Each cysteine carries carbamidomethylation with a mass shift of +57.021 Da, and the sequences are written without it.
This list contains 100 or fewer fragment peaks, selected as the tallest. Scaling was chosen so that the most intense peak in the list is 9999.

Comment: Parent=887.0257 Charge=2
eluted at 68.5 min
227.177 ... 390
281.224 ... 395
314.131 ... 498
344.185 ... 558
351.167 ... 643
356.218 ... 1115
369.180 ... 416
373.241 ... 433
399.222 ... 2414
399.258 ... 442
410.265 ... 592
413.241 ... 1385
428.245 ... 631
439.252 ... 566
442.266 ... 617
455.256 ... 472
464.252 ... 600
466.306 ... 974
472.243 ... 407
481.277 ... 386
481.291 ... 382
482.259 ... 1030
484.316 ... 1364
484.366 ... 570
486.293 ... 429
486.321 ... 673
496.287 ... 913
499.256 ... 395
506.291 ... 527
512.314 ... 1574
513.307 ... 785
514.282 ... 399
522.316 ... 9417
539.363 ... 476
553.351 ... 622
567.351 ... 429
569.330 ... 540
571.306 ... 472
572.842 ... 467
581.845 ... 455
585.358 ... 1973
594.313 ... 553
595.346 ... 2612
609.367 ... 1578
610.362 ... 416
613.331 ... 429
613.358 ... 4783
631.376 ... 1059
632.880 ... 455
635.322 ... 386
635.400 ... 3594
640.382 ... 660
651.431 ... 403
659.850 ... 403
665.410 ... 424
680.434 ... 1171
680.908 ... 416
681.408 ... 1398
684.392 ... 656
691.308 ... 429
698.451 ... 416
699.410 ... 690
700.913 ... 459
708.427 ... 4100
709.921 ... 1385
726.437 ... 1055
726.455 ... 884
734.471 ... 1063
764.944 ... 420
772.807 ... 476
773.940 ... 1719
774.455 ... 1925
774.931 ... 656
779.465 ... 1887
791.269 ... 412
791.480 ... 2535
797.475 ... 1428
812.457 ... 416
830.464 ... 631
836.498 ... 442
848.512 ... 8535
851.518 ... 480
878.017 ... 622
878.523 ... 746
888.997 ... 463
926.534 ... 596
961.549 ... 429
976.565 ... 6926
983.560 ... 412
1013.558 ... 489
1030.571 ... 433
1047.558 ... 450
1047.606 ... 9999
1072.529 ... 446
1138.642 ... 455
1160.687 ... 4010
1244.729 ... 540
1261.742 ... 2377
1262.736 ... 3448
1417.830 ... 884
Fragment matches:
227.177	b2
356.218	b3
399.222	LEGV internal
413.241	b4
484.316	a5
512.314	b5
522.316	y4
585.358	a6
595.346	b6-H2O
613.358	b6
631.376	y12++
635.400	y5
680.908	y13++
698.451	a7
700.913	y14-NH3++
708.427	b7-H2O
726.437	b7
734.471	y6
764.944	y15-H2O++
773.940	y15++
774.455	y7-NH3
779.465	b8-H2O
791.480	y7
797.475	b8
848.512	y8
878.017	p-H2O++
878.523	p-NH3++
976.565	y9
1030.571	y10-NH3
1047.606	y10
1138.642	b12
1160.687	y11
1244.729	y12-NH3
1261.742	y12
1262.736	y12 iso1
1417.830	y14
Sequence: LLEGVTIAQGGVLPHIR
Estimated probability: 99%
Mods: none
Chemical formula: C80H137N23O22
Calculated monoisotopic mass: 1772.0309 Da

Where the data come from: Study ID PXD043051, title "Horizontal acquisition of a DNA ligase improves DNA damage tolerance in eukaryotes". The sample originates from Adineta vaga. Sample conditions: material: whole animal soluble protein extract. Cleavage enzyme: trypsin. Mass spectrometer used: timsTOF Pro.